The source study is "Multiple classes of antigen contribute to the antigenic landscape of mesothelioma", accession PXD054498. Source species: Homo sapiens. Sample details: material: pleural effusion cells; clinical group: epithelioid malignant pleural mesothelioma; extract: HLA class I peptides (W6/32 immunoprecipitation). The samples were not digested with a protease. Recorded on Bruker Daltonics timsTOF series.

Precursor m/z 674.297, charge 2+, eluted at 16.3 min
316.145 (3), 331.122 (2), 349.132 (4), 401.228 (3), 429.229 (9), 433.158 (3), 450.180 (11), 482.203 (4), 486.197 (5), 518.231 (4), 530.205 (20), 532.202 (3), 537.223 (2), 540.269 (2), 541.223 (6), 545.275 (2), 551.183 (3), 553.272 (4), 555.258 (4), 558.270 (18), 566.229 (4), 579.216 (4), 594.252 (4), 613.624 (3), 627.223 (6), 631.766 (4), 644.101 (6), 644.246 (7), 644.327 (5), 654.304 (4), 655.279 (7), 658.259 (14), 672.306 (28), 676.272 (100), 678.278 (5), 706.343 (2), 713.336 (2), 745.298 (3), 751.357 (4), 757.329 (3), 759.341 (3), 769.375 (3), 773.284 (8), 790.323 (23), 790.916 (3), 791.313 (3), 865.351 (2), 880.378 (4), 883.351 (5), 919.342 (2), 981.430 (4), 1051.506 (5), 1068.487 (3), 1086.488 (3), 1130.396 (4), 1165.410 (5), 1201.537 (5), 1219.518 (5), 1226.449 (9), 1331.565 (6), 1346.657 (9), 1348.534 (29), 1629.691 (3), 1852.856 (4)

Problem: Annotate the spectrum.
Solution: 349.132 (y3 +SDQ); 450.180 (y4 +T); 579.216 (y5 +E); 676.272 (y6 +P); 790.323 (y7 +N); 919.342 (y8 +E); 316.145 (b3 +SVE); 429.229 (b4 +I); 558.270 (b5 +E); 672.306 (b6 +N); 769.375 (b7 +P); 1086.488 (b10 +ETS); 1201.537 (b11 +D); 331.122 (y3-18); 433.158 (y4-17); 658.259 (y6-18); 773.284 (y7-17); 540.269 (b5-18); 654.304 (b6-18); 655.279 (b6-17); 751.357 (b7-18); 880.378 (b8-18); 981.430 (b9-18); 1068.487 (b10-18); 644.327 (a6); 530.205 (int(PETSD)); 791.313 (y7 isotope)

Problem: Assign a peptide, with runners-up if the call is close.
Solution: SVEIENPETSDQ
Match probability: 99%
Other contenders: none in contention

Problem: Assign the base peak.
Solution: The ion at m/z 676.272 is y6, corresponding to the last 6 residues (PETSDQ), charge 1+.

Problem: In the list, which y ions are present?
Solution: y3, y4, y5, y6, y7 and y8.